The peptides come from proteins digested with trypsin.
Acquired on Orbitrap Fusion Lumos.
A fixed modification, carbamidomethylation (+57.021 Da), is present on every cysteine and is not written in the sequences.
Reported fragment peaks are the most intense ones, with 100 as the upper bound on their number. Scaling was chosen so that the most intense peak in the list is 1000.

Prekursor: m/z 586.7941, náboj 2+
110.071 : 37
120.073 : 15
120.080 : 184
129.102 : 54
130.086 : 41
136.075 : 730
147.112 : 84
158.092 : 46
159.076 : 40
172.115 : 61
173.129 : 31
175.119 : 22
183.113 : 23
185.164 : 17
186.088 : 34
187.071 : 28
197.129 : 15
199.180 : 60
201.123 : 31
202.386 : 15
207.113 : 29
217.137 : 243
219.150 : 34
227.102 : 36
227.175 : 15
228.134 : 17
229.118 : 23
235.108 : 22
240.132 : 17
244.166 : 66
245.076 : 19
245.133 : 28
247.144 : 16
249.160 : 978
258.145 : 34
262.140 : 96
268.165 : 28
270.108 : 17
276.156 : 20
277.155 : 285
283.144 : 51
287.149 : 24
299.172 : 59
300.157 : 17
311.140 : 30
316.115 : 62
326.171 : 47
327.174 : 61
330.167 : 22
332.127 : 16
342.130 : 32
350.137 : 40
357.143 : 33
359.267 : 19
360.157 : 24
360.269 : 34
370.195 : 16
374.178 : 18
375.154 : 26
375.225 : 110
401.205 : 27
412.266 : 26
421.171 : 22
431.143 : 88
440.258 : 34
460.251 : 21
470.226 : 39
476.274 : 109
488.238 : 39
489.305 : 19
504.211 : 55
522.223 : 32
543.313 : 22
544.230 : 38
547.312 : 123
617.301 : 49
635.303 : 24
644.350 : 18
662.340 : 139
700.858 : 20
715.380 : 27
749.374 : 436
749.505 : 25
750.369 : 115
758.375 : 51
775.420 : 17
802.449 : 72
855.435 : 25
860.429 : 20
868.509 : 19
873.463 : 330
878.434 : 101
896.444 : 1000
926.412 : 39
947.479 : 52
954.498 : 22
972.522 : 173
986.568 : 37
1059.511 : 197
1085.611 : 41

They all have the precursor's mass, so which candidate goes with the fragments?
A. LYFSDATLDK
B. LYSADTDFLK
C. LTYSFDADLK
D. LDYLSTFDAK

A, which is LYFSDATLDK.

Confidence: high, 99%
Marked peaks:
120.08  imm F
129.10  y1-H2O
130.09  y1-NH3
136.08  imm Y
147.11  y1
159.08  int(DA-CO)
187.07  int(DA)
201.12  int(LD-CO)
207.11  int(FS-CO)
229.12  int(LD)
235.11  int(FS)
249.16  a2
262.14  y2
277.16  b2
283.14  int(YF-CO)
311.14  int(YF)
330.17  int(TLD)
332.13  int(FSD-H2O)
350.14  int(FSD)
375.15  int(SDAT)
375.23  y3
401.21  int(DATL)
476.27  y4
547.31  y5
662.34  y6
749.37  y7
878.43  y8-H2O
896.44  y8
1059.51  y9